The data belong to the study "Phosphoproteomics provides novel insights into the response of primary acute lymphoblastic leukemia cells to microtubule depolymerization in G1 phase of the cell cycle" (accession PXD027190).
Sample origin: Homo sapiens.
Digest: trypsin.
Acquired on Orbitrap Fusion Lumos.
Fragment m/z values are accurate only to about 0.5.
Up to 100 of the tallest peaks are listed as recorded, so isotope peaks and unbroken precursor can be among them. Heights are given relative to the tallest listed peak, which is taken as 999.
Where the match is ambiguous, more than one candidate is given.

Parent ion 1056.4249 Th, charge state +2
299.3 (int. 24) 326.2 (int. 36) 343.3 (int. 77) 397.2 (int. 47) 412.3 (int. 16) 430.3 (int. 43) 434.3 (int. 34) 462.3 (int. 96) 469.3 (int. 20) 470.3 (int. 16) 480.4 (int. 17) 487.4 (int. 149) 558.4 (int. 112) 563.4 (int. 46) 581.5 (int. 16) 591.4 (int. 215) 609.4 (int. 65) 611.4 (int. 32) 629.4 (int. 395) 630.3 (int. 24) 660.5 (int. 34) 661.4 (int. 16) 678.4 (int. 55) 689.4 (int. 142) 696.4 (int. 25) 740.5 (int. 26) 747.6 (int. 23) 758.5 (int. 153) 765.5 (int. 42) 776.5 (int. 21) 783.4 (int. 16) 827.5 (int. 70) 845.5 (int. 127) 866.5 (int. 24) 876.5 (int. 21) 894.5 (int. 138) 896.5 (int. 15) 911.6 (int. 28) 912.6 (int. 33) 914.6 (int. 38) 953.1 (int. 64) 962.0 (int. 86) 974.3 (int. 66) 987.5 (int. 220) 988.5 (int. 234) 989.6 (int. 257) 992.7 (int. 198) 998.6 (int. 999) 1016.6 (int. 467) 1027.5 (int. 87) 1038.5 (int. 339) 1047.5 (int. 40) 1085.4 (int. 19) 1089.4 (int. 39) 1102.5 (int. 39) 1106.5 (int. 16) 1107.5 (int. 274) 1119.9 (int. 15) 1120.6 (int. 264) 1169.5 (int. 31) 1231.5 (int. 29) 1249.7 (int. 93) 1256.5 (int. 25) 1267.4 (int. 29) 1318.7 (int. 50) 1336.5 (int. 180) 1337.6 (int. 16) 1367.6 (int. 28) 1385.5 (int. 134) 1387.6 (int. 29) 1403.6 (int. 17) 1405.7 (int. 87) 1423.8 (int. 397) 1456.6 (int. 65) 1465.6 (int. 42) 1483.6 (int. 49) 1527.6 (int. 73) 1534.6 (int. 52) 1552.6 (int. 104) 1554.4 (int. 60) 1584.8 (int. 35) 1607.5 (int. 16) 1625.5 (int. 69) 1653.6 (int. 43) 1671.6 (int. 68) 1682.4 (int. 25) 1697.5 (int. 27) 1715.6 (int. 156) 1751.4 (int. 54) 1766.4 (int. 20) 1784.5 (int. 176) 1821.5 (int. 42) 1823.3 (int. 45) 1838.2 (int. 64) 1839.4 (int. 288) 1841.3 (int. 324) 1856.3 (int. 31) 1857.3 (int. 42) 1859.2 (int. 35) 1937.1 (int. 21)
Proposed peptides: {"(tmt)-S(ph)YESSEDC(cam)SEAAGSPAR": "very likely"}
PTMs: a TMT 6/10/11-plex tag on the N-terminus, phosphorylation on S1 and carbamidomethylation on C8
Molecular formula: C78[13C]4H128N22[15N]O38PS
Precursor mass error: -0.0 ppm
Bond coverage: 14 of 16
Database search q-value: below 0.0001
Species: Homo sapiens
Measured neutral mass: 2110.835 Da
Residues whose order the peaks leave open: P15-R17
Annotation: y3 343.3; y4 430.3; y5 487.4; y6 558.4; y7 629.4; y8 758.5; y9 845.5; y11 1120.6; y12 1249.7; y14 1423.8; y15 1552.6; b1 397.2; b3 689.4; b4 776.5; b6 992.7; b7 1107.5; b8 1267.4; b10 1483.6; y3-NH3 326.2; y5-H2O 469.3; y7-H2O 611.4; y8-H2O 740.5; y9-H2O 827.5; y10-H2O 987.5; y10-NH3 988.5; y11-H2O 1102.5; y12-H2O 1231.5; y13-H2O 1318.7; y14-H2O 1405.7; y15-H2O 1534.6; b2-H3PO4 462.3; b3-H3PO4 591.4; b4-H3PO4 678.4; b5-H3PO4 765.5; b6-H3PO4 894.5; b7-H2O 1089.4; b8-H3PO4 1169.5; b9-H3PO4 1256.5; b10-H3PO4 1385.5; b10-H2O 1465.6; b11-H3PO4 1456.6; b12-H3PO4 1527.6; b13-H3PO4 1584.8; b9-H2O or y13 1336.5; y7 iso1 630.3